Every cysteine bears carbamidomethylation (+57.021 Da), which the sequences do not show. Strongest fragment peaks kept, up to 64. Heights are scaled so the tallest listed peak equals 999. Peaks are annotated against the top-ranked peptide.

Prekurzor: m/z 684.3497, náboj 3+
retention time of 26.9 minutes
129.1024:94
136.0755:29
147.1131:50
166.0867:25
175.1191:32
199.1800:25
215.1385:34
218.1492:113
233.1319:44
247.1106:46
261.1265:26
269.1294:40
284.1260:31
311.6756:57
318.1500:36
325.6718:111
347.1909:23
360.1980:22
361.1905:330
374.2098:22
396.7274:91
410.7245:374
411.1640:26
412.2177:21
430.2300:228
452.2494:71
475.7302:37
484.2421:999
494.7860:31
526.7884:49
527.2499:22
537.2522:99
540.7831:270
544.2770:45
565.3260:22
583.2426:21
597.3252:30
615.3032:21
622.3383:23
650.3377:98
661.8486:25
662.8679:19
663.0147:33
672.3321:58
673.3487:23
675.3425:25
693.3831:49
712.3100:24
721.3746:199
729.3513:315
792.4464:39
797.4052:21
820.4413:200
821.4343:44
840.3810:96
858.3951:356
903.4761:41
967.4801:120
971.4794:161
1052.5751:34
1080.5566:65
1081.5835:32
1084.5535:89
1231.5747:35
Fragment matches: 147.11 -> y1+ | 218.15 -> y2+ | 430.23 -> y4+ | 544.28 -> y5+ | 615.30 -> y6+ | 672.33 -> y7+ | 729.35 -> y8+ | 858.40 -> y9+ | 971.48 -> y10+ | 1084.55 -> y11+ | 537.25 -> b4+ | 269.13 -> b4++ | 650.34 -> b5+ | 325.67 -> b5++ | 721.37 -> b6+ | 361.19 -> b6++ | 820.44 -> b7+ | 410.72 -> b7++ | 967.48 -> b8+ | 484.24 -> b8++ | 1080.56 -> b9+ | 540.78 -> b9++ | 597.33 -> b10++ | 661.85 -> b11++ | 129.10 -> y1-H2O+ | 412.22 -> y4-H2O+ | 527.25 -> y5-NH3+ | 840.38 -> y9-H2O+ | 903.48 -> b8-CH4SO+ | 475.73 -> b8-NH3++ | 622.34 -> a5+ | 693.38 -> a6+ | 792.45 -> a7+ | 663.01 -> precursor-CH4SO+++ | 233.13 -> int. M[Oxidation]L-CO | 247.11 -> int. VM[Oxidation] | 261.13 -> int. M[Oxidation]L | 284.13 -> int. PDA | 318.15 -> int. AVM[Oxidation] | 374.21 -> int. M[Oxidation]LL
Peptide call: NRHEIAVM[Oxidation]LLEGGANPDAK
How sure: 0.99
Elemental formula: C86H143N27O29S; Monoisotopic mass: 2050.0266 Da; Explained intensity: 86%; Bonds covered: 14 of 18; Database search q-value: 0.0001; Precursor neutral mass: 2050.027 Da; Order not shown by the fragments: N1-E4, P16-D17

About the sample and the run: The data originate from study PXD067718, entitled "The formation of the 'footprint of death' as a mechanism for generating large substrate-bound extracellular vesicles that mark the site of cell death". Species sampled: Homo sapiens. Conditions of this sample: strain: A431; treatment: BH3-mimetic cocktail (ABT-737 plus S63845); dose: 2.5 µM ABT-737, 0.5 µM S63845. The protein sample was treated with trypsin for digestion. The peptide ions were fragmented by HCD; the mass spectrometer was Orbitrap Eclipse.